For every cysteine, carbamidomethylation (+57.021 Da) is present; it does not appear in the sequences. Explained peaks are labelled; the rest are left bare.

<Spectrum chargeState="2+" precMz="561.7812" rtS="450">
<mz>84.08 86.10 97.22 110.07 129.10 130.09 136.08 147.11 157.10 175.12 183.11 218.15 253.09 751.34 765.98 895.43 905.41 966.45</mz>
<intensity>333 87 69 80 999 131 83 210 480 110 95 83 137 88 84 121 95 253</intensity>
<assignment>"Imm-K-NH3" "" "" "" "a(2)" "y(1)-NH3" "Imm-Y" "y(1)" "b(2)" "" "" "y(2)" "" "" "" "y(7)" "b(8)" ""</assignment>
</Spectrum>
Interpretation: GVAYDRNEAK
Confidence in the match: 0.90
Molecular formula: C47H75N15O17
Precursor mass error: +1.2 ppm
Intensity explained: 72%
Backbone bonds with an ion: 4 of 9
Organism: Myxococcus xanthus
Neutral mass: 1121.548 Da
Residues the ladder does not order: G1-V2, Y4-E8

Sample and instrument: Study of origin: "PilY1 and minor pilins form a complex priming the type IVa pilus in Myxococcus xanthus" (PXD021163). Species sampled: Myxococcus xanthus DK 1622. The sample was digested using trypsin. The instrument was Q Exactive.